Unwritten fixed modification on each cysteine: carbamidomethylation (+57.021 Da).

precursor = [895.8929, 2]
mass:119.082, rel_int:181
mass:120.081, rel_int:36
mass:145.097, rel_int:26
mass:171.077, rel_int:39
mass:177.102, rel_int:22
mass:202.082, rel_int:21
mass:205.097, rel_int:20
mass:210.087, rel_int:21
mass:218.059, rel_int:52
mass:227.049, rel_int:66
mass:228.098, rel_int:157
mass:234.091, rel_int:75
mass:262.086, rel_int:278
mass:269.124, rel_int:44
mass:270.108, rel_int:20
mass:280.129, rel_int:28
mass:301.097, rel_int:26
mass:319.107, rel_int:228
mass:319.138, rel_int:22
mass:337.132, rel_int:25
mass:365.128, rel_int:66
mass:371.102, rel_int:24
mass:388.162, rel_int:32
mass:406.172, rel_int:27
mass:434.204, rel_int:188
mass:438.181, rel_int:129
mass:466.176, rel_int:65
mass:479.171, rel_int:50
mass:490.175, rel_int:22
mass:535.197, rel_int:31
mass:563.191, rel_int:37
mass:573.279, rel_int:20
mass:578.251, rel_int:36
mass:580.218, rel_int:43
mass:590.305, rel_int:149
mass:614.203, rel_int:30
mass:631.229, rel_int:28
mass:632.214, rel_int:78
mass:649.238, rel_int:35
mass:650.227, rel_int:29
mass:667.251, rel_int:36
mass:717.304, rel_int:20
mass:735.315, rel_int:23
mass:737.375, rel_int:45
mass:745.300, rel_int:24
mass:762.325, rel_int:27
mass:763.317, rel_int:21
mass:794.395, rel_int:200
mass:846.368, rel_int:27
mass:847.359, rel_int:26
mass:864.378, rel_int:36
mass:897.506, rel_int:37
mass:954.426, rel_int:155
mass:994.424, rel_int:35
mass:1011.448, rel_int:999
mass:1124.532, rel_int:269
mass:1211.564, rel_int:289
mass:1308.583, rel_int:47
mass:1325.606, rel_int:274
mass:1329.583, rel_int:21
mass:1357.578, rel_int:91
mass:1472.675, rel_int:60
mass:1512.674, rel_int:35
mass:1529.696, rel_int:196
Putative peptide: TCGFNSIGCGFRPGNF
Match confidence: 0.99
Theoretical neutral mass: 1789.7665 Da; Source protein: Keratin, type II cuticular Hb3 (KRT83, P78385); Position in protein: 2-17; Protein's organism: Homo sapiens; Measured neutral mass: 1789.771 Da; Cleavage: one end was not made by the enzyme; Stretches of unproven order: T1-C2, P13-G14, N15-F16
Peak identities: 120.08 = immonium F; 177.10 = GF-CO internal; 202.08 = NS internal; 205.10 = GF internal; 218.06 = CG internal; 234.09 = a2; 262.09 = b2; 269.12 = PGN internal; 280.13 = y2; 301.10 = b3-H2O; 319.11 = b3; 319.14 = y3-H2O; 365.13 = CGF internal; 388.16 = IGCG internal; 406.17 = GFNS internal; 434.20 = y4; 438.18 = a4; 466.18 = b4; 479.17 = CGFN internal; 563.19 = b5-NH3; 573.28 = y5-NH3; 580.22 = b5; 590.31 = y5; 649.24 = b6-H2O; 650.23 = b6-NH3; 667.25 = b6; 737.38 = y6; 762.33 = b7-H2O; 794.40 = y7; 954.43 = y8; 994.42 = y9-NH3; 1011.45 = y9; 1124.53 = y10; 1211.56 = y11; 1308.58 = y12-NH3; 1325.61 = y12; 1329.58 = a12; 1357.58 = b12; 1472.68 = y13; 1512.67 = y14-NH3; 1529.70 = y14

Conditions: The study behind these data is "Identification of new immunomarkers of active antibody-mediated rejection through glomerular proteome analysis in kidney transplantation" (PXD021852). The analysed material came from Homo sapiens. Sample conditions: material: laser-microdissected glomeruli from FFPE kidney allograft biopsy. Proteins were digested with trypsin. Mass spectrometer: Orbitrap Fusion Lumos.